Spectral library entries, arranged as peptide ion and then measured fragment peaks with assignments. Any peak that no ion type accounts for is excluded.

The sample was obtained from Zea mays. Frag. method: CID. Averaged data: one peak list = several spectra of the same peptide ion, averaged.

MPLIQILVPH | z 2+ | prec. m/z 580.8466
235.1148	42	y2-H2O
253.1249	80	y2
342.1782	91	b3
352.1883	25	y3
427.2621	22	a4
452.2781	55	int PLIQ
454.2957	32	int QILV
455.2638	39	b4
465.2757	30	y4
515.3181	95	y9(2+)
565.3622	43	int PLIQI
578.3551	40	y5
583.3182	60	b5
678.4437	100	int PLIQIL
696.4007	31	b6
706.4131	78	y6
781.4892	16	a7
809.4835	52	b7
819.4974	65	y7
891.5256	14	b8-NH3
908.5446	24	b8
932.5840	18	y8
1029.6348	27	y9
P(correct): 99%

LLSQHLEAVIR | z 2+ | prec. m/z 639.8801
199.1769	7	a2
227.1706	8	b2
353.1504	8	int SQH
387.2639	6	y3
419.2433	27	y7(2+)
442.2577	5	b4
458.2999	23	y4
474.2663	9	y8-H2O(2+)
474.7608	13	y8-NH3(2+)
483.2708	8	y8(2+)
517.7817	10	y9-H2O(2+)
518.2761	9	y9-NH3(2+)
526.7872	71	y9(2+)
574.8186	8	y10-NH3(2+)
583.3290	41	y10(2+)
587.3415	64	y5
630.8635	14	precursor-H2O(2+)
631.3615	21	precursor-NH3(2+)
664.4068	7	a6
692.3981	16	b6
700.4244	98	y6
820.4537	6	y7-NH3
821.4425	9	b7
837.4815	100	y7
892.4755	10	b8
948.5134	5	y8-NH3
965.5379	20	y8
991.5440	9	b9
1035.5441	8	y9-NH3
1052.5702	61	y9
P(correct): 99%